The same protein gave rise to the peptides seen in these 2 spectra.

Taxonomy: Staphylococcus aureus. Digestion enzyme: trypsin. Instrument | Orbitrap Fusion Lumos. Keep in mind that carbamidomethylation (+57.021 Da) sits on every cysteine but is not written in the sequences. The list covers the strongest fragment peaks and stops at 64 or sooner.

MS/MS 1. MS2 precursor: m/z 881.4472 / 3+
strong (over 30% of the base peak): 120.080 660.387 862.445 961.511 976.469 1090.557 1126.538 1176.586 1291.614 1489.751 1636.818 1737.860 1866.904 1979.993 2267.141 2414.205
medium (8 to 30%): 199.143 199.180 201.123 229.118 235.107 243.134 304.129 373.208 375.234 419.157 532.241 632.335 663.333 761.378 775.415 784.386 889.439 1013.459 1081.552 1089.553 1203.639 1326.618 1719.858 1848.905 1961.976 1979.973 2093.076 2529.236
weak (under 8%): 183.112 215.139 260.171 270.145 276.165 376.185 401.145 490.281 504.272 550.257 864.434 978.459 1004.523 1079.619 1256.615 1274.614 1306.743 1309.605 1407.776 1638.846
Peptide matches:
- IDFSSILETFK(but)DSLSQEQEVTR [good, 85%]
Fragment annotation:
120.08	imm F
201.12	a2
215.14	internal LE-CO
229.12	b2
235.11	internal FS
243.13	internal LE
276.17	y2
375.23	y3
376.19	b3
532.24	b5-H2O
632.34	y5
663.33	b6
761.38	y6
889.44	y7
976.47	y8
1081.55	y18-H2O++
1089.55	y9
1090.56	y18++
1176.59	y10
1256.62	y21-NH3++
1291.61	y11
1489.75	y12
1636.82	y13
1719.86	y14-H2O
1737.86	y14
1848.91	y15-H2O
1866.90	y15
1961.98	y16-H2O
1979.99	y16
2093.08	y17
2267.14	y19
2414.21	y20
2529.24	y21

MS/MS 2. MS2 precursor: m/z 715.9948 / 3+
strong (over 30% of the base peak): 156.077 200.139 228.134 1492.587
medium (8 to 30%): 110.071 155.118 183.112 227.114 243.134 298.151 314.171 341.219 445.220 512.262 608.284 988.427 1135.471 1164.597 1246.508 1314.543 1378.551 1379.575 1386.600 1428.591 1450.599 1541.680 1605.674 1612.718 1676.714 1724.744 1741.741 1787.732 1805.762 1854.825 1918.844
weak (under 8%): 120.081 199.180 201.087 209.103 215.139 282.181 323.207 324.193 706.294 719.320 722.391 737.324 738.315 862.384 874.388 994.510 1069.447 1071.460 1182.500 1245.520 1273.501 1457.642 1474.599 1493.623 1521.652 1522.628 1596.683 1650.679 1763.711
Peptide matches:
- NLLEALNDQM(ox)NHEYFAAH [firm, 99%]
Fragment annotation:
110.07	imm H
120.08	imm F
156.08	y1
200.14	a2
201.09	internal EA
209.10	y2-H2O
215.14	internal LE-CO
227.11	y2
228.13	b2
243.13	internal LE
298.15	y3
314.17	internal LEA
323.21	b3-H2O
324.19	b3-NH3
341.22	b3
445.22	y4
608.28	y5
719.32	y6-H2O
737.32	y6
874.39	y7
988.43	y8
1071.46	y9-CH4SO
1135.47	y9
1245.52	y10-H2O
1246.51	y10-NH3
1314.54	y11-CH4SO
1378.55	y11
1428.59	y12-CH4SO
1492.59	y12
1521.65	b13-NH3
1541.68	y13-CH4SO
1605.67	y13
1612.72	y14-CH4SO
1676.71	y14
1787.73	y15-H2O
1805.76	y15
1918.84	y16

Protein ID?
Bacterial non-heme ferritin (ftnA, Q99SZ3).

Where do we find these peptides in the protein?
NLLEALNDQMNHEYFAAH (5-22), IDFSSILETFKDSLSQEQEVTR (78-99).

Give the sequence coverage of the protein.
40 of its 166 residues (24%).